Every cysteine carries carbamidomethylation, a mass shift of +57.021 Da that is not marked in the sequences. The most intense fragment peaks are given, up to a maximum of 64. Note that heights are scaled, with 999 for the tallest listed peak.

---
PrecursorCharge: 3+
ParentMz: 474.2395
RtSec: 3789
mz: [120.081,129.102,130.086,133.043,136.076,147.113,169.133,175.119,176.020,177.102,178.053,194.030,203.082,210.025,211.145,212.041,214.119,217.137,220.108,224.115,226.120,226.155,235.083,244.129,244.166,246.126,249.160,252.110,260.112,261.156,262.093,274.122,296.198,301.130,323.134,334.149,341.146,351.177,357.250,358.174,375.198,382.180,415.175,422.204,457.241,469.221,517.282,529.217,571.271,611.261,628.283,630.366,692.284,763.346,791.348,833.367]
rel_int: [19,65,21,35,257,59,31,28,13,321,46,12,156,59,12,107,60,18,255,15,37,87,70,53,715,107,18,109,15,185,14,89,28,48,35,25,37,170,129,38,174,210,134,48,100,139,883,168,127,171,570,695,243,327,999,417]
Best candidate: VNHYGGYLCLPK
Confidence: near certain, 99%
Modifications: only the fixed ones; Monoisotopic mass: 1419.6969 Da; Error: -0.2 ppm; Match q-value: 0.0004; Protein match: EGF-containing fibulin-like extracellular matrix protein 1 (EFEMP1, Q12805); Position in protein: 62-73; Species: Homo sapiens; Residues whose order the peaks leave open: V1-N2, Y4-G6
Annotated peaks: 129.102: y_1-H2O; 130.086: y_1-NH3; 133.043: C(cam) immonium; 136.076: Y immonium; 147.113: y_1; 211.145: int LP; 214.119: b_2; 224.115: int NH-CO; 226.155: y_2-H2O; 244.166: y_2; 246.126: int LC-CO; 252.110: int NH; 274.122: int LC; 301.130: int HY; 334.149: b_3-NH3; 351.177: b_3; 357.250: y_3; 415.175: int NHY; 517.282: y_4; 611.261: b_6-NH3; 628.283: b_6; 630.366: y_5; 791.348: b_7

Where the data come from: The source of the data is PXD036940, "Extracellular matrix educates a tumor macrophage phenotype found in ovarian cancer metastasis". Sampled organism(s): Homo sapiens. Decellularized tissue sections; ECM enriched, solubilized in 8 M urea, reduced, alkylated, Lys-C and trypsin digested; label-free nanoUPLC-MS/MS (Orbitrap), Mascot search. Sample conditions: clinical group: ovarian cancer metastasis; extract: ECM enrichment, urea solubilization, trypsin digest. The enzyme used for digestion was trypsin. The experiment used Q Exactive as its mass spectrometer.